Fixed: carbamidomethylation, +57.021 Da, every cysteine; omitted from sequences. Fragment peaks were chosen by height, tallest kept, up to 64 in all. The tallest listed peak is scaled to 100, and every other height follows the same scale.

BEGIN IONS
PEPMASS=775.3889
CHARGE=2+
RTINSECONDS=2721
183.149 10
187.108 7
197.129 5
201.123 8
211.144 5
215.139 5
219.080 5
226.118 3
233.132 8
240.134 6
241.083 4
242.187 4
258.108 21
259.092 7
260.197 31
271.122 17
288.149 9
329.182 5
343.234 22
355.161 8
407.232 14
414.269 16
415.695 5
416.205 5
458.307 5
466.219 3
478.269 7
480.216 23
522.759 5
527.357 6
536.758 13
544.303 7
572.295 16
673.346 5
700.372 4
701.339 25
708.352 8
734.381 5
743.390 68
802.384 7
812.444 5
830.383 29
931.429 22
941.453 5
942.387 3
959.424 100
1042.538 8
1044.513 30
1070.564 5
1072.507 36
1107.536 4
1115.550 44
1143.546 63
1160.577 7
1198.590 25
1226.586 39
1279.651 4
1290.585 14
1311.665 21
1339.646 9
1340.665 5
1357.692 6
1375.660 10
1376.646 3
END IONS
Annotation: 219.080: internal-AM(+15.99); 241.083: internal-EE-H2O; 242.187: y2-H2O; 259.092: internal-EE; 260.197: y2; 271.122: b2-NH3; 288.149: b2; 343.234: y3-CH4SO; 407.232: y3; 414.269: y4-CH4SO; 415.695: b7^2; 416.205: b3; 478.269: y4; 480.216: b8^2; 527.357: y5-CH4SO; 536.758: b9^2; 544.303: a5; 572.295: b5; 673.346: a6; 701.339: b6; 743.390: prec-CH4SO^2; 802.384: a7; 830.383: b7; 931.429: a8; 959.424: b8; 1044.513: a9; 1072.507: b9; 1115.550: a10; 1143.546: b10; 1226.586: b11-CH4SO; 1290.585: b11
Putative peptide: MRQGVEEELAM(+15.99)LK (confidence 0.99)
Elemental formula: C64H112N18O22S2
Matched intensity: 74%
Backbone bonds with an ion: 9 of 12
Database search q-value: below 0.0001
Residues whose order the peaks leave open: M1-R2, G4-V5, L12-K13

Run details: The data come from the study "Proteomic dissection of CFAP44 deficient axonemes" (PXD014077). The sample comes from Leishmania mexicana MHOM/GT/2001/U1103. Promastigotes extracted with 1% octylglucoside, then 1M NaCl; flagellar skeletons purified by sucrose gradient centrifugation; FASP tryptic digestion; LC-MS/MS on Q Exactive; label-free quantitation (SINQ). Sample details: strain: MHOM/GT/2001/U1103 Cas9 T7; material: flagellar skeletons (axonemes) of promastigotes; genotype: parental (Cas9 T7); extract: detergent- and salt-insoluble flagellar skeleton fraction. enzyme=trypsin. MS/MS on Q Exactive, fragmentation by HCD.